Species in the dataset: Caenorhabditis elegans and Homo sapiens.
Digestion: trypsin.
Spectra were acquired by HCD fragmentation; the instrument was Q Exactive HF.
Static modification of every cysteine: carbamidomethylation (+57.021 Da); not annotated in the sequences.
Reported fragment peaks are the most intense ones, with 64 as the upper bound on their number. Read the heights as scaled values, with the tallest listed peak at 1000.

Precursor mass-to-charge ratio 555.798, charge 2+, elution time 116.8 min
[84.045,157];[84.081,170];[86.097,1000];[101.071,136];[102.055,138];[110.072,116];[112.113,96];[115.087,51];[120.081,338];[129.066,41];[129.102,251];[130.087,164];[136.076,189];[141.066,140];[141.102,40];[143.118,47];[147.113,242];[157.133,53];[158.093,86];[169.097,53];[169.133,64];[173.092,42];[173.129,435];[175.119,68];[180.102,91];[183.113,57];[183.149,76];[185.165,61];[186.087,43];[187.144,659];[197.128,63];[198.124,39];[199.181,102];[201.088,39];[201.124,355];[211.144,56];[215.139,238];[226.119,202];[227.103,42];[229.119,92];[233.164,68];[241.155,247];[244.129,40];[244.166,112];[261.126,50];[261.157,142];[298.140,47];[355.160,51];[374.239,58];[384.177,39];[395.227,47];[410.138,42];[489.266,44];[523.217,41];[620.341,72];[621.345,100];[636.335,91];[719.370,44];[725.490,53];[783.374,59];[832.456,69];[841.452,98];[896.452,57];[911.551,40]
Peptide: TLLM[+15.9949]FDINK (prob. 99%)
Chemical formula: C50H83N11O15S; Theoretical neutral mass: 1109.5791 Da; Explained intensity: 47%; Bonds covered: 7 of 8; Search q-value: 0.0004; Precursor neutral mass: 1109.581 Da; Residues the ladder does not order: T1-L2
Interpreted peaks: {"y1": 147.11, "y2": 261.16, "y3": 374.24, "y4": 489.27, "y5": 636.34, "y6": 783.37, "y7": 896.45, "b2": 215.14, "y1-H2O": 129.10, "y1-NH3": 130.09, "y2-NH3": 244.13, "y6-CH4SO": 719.37, "y7-CH4SO": 832.46, "b2-H2O": 197.13, "a2": 187.14, "int. M[+15.9949]FD": 410.14, "imm(K-NH3)": 84.08, "imm(L/I)": 86.10, "imm(F)": 120.08}